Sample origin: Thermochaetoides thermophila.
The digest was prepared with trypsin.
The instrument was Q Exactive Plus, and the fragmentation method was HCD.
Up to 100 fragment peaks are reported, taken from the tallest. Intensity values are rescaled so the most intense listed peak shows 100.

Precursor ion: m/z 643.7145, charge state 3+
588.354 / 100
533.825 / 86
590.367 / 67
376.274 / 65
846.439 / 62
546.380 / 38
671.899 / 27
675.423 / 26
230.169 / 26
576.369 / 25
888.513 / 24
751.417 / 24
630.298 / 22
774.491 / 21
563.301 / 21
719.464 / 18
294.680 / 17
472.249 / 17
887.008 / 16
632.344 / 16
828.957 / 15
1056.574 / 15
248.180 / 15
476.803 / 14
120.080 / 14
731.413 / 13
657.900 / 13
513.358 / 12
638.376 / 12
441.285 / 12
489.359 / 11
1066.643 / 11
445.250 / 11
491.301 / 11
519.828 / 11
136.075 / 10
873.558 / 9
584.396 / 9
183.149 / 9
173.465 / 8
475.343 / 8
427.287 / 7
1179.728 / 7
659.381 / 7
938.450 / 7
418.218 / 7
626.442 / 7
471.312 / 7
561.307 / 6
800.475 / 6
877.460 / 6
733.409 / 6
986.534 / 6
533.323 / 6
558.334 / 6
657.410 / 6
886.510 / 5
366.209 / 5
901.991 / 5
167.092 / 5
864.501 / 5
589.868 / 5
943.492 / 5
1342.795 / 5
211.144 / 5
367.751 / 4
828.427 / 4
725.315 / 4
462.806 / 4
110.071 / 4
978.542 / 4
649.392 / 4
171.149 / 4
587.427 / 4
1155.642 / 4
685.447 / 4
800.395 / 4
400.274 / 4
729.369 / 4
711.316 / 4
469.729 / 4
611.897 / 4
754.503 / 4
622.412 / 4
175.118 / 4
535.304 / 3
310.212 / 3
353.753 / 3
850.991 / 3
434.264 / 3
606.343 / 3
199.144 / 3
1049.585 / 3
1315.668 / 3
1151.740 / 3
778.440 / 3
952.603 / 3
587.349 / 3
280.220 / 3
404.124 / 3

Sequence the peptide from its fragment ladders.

Precursor at m/z 643.7145 and 3+, hence neutral mass 1928.122 Da.

Series: y; read from: C-terminus; start: water plus a proton (19.018):
y1 376.274: +357.256 = K(+229.16)
y2 489.359: +113.085 = L/I
y3 546.380: +57.021 = G
y4 675.423: +129.043 = E
y5 774.491: +99.068 = V
y6 873.558: +99.067 = V
Delta (MH+ - last y): 1055.57 = an unread stretch

b series, read from the N-terminus, starting from a proton (1.007):
b 561.307: +560.300 = an unread stretch
b 632.344: +71.037 = A
b 731.413: +99.069 = V
b 846.439: +115.026 = D
b 943.492: +97.053 = P
b 1056.574: +113.082 = L/I
b 1155.642: +99.068 = V

Result: <560.300>AVDPLVVEGLK(tmt), incomplete where a mass is shown. Leu and Ile weigh the same, so both are written L.

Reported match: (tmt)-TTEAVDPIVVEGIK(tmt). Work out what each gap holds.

560.300 Da is (tmt)-TTE, whose residues add up to 560.301.
Calculated mass 1928.124 Da; observed 1928.122 Da.

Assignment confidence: 99%
Ions assigned:
- whole tag, 230.17
- internal PIV, 310.21
- y1, 376.27
- y2, 489.36
- y3, 546.38
- b3, 561.31
- b4, 632.34
- y4-H2O, 657.41
- y4, 675.42
- b5, 731.41
- y5, 774.49
- b6-H2O, 828.43
- b6, 846.44
- y6, 873.56
- b7, 943.49
- b8, 1056.57
- b9, 1155.64